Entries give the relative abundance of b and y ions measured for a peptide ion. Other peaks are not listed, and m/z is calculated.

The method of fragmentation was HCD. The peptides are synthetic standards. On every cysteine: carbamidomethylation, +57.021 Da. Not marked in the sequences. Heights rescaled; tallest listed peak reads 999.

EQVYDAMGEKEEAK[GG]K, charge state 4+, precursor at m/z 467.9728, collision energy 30
147.113 140 y1
240.129 60 y5(3+)
258.108 160 b2
325.842 20 y7(3+)
344.849 10 y8(3+)
357.177 90 b3
388.529 20 y9(3+)
389.251 80 y2
423.738 190 y6(2+)
460.288 70 y3
488.259 250 y7(2+)
516.770 999 y8(2+)
520.240 30 b4
582.290 549 y9(2+)
589.330 120 y4
617.808 310 y10(2+)
635.267 70 b5
675.322 460 y11(2+)
706.304 90 b6
718.373 210 y5
756.854 190 y12(2+)
846.468 80 y6
975.511 20 y7
1032.532 50 y8

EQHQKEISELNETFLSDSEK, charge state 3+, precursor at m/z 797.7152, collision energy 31
147.113 120 y1
198.087 10 b3(2+)
258.108 120 b2
276.155 80 y2
363.187 310 y3
390.685 30 b6(2+)
395.167 150 b3
413.203 30 y7(2+)
447.227 90 b7(2+)
478.214 220 y4
490.743 80 b8(2+)
523.226 140 b4
528.248 70 y9(2+)
555.265 280 b9(2+)
565.246 749 y5
611.807 150 b10(2+)
651.321 160 b5
668.828 110 b11(2+)
678.330 689 y6
733.350 140 b12(2+)
780.363 270 b6
783.873 40 b13(2+)
825.399 849 y7
893.448 250 b7
926.447 999 y8
980.480 70 b8
1055.489 460 y9
1067.519 80 y18(2+)
1109.522 150 b9
1169.532 579 y10
1222.606 100 b10
1282.616 140 y11
1336.649 30 b11
1411.659 20 y12
1498.691 40 y13

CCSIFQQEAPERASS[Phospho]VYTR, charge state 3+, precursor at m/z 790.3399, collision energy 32
175.119 50 y1
276.167 20 y2
321.069 230 b2
408.101 230 b3
510.237 30 y8(2+)
521.185 50 b4
623.285 280 y10(2+)
658.803 260 y11(2+)
668.253 20 b5
705.297 30 y5
723.325 120 y12(2+)
787.354 90 y13(2+)
792.329 40 y6
851.383 70 y14(2+)
863.366 40 y7
924.917 999 y15(2+)
981.459 260 y16(2+)
1019.467 20 y8
1024.975 659 y17(2+)
1104.991 50 y18(2+)
1245.562 30 y10

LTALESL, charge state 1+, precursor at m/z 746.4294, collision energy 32
132.102 184 y1
215.139 394 b2
219.134 263 y2
286.176 999 b3
348.177 105 y3
399.260 289 b4
461.261 53 y4
528.303 158 b5
532.298 26 y5
615.335 79 b6
633.345 26 y6

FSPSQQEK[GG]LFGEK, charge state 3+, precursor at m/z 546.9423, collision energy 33
147.113 350 y1
235.108 400 b2
276.155 100 y2
333.177 240 y3
480.245 340 y4
580.291 50 b9(2+)
593.329 240 y5
610.817 40 y9(2+)
654.333 140 y10(2+)
702.859 999 y11(2+)
746.376 110 y12(2+)
746.857 110 b12(2+)
835.467 150 y6
964.510 150 y7
1092.568 120 y8
1220.627 30 y9
1307.659 110 y10

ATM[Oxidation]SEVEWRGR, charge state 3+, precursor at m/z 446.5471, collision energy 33
173.092 90 b2
175.119 50 y1
232.140 50 y2
287.664 270 y4(2+)
352.185 60 y5(2+)
388.242 10 y3
401.720 250 y6(2+)
466.241 140 y7(2+)
509.757 999 y8(2+)
574.321 40 y4
583.275 340 y9(2+)
633.798 30 y10(2+)
703.363 20 y5
802.432 20 y6

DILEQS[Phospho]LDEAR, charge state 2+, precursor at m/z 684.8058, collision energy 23
175.119 280 y1
229.118 340 b2
342.202 220 b3
375.199 110 y3
471.245 200 b4
490.226 120 y4
514.208 170 y8(2+)
570.750 999 y9(2+)
770.308 230 y6
898.367 180 y7
1027.409 310 y8
1140.493 270 y9

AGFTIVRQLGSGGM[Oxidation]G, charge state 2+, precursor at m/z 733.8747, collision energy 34
129.066 80 b2
223.075 999 y2
276.134 370 b3
280.096 390 y3
337.118 300 y4
373.221 30 b7(2+)
377.182 529 b4
424.150 200 y5
481.171 420 y6
490.266 100 b5
522.303 20 b10(2+)
589.334 50 b6
594.255 90 y7
622.841 40 b13(2+)
745.436 480 b7
873.494 420 b8
878.415 450 y9
977.483 589 y10
986.578 679 b9
1043.600 440 b10
1090.567 260 y11
1130.632 290 b11
1187.653 240 b12
1191.615 170 y12
1244.675 470 b13

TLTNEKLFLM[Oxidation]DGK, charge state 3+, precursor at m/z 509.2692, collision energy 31
147.113 70 y1
204.134 230 y2
215.139 270 b2
316.187 20 b3
319.161 80 y3
363.678 10 y6(2+)
466.197 90 y4
484.268 40 y8(2+)
548.789 40 y9(2+)
579.281 150 y5
605.810 150 y10(2+)
656.334 999 y11(2+)
661.837 70 b11(2+)
690.347 100 b12(2+)
712.876 90 y12(2+)
726.349 200 y6
800.451 20 b7
839.433 150 y7
967.528 60 y8
1096.571 40 y9

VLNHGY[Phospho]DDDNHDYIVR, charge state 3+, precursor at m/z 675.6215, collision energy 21
175.119 166 y1
213.160 117 b2
327.203 100 b3
401.714 250 y6(2+)
458.735 999 y7(2+)
464.262 133 b4
516.249 649 y8(2+)
550.335 266 y4
573.762 682 y9(2+)
665.362 166 y5
680.751 333 b11(2+)
738.265 583 b12(2+)
781.301 732 y12(2+)
849.831 616 y13(2+)
879.340 133 b7
906.852 400 y14(2+)
925.873 333 b15(2+)
994.367 133 b8
1109.394 366 b9